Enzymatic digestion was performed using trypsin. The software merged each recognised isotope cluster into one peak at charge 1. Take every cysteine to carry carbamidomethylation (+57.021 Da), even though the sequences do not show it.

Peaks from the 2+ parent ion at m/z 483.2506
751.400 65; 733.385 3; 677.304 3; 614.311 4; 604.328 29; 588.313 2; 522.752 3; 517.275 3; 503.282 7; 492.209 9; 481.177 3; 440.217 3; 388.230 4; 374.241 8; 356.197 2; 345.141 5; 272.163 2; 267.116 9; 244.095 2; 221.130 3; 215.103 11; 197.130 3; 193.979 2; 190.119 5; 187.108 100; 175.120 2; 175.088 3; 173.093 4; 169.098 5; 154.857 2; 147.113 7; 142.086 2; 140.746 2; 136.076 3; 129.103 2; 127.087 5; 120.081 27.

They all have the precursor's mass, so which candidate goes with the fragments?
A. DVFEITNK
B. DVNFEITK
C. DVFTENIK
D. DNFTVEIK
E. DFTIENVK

C - DVFTENIK.

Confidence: very strong, 98%
Explained peaks: 187.108 (a2) | 751.400 (y6) | 604.328 (y5) | 120.081 (imm F) | 215.103 (b2) | 492.209 (int. FTEN) | 374.241 (y3) | 503.282 (y4) | 147.113 (y1) | 345.141 (int. TEN) | 733.385 (y6-H2O) | 244.095 (int. EN) | 129.103 (y1-H2O)